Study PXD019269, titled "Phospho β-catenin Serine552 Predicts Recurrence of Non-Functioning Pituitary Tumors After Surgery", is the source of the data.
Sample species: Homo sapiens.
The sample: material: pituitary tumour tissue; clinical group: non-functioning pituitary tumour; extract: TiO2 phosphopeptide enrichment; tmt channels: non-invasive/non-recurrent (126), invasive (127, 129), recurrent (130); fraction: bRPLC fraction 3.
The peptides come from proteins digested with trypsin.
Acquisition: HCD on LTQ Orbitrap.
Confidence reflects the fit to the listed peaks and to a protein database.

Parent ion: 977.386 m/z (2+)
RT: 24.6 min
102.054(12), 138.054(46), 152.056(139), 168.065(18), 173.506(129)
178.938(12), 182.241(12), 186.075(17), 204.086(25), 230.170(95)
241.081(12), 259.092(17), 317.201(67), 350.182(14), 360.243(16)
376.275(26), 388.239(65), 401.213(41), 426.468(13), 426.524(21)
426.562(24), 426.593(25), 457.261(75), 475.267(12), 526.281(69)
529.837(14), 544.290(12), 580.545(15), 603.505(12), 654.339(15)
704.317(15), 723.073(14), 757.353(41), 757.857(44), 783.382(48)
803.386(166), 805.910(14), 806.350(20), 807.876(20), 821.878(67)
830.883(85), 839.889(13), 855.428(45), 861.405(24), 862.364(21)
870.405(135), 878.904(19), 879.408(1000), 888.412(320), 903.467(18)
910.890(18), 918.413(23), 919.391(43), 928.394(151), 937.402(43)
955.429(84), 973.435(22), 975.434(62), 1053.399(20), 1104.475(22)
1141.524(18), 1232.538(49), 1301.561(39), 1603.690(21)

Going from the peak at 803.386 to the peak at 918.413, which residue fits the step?
The spacing of 115.027 matches aspartate (D), whose residue mass is 115.027.

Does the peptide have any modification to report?
Yes, this peptide has a TMT 6/10/11-plex tag on the N-terminus, phosphorylation on S3 and phosphorylation on S4.

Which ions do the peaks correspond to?
401.213 y3 +REP | 704.317 y6 +SSE | 803.386 y7 +V | 918.413 y8 +D | 975.434 y9 +G | 1104.475 y10 +E | 1232.538 y12 +GA | 317.201 b1 +(tmt)-S | 388.239 b2 +A | 1301.561 y13-H3PO4 | 457.261 b3-H3PO4 | 1053.399 b9-H3PO4 | 806.350 b14-H3PO4^2+ | 360.243 a2 | 928.394 parent-H3PO4^2+ | 102.054 immonium E | 230.170 tag ion

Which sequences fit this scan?
(tmt)-SAS(ph)S(ph)GAEGDVSSEREP, 0.99

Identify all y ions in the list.
y3, y6, y7, y8, y9, y10 and y12.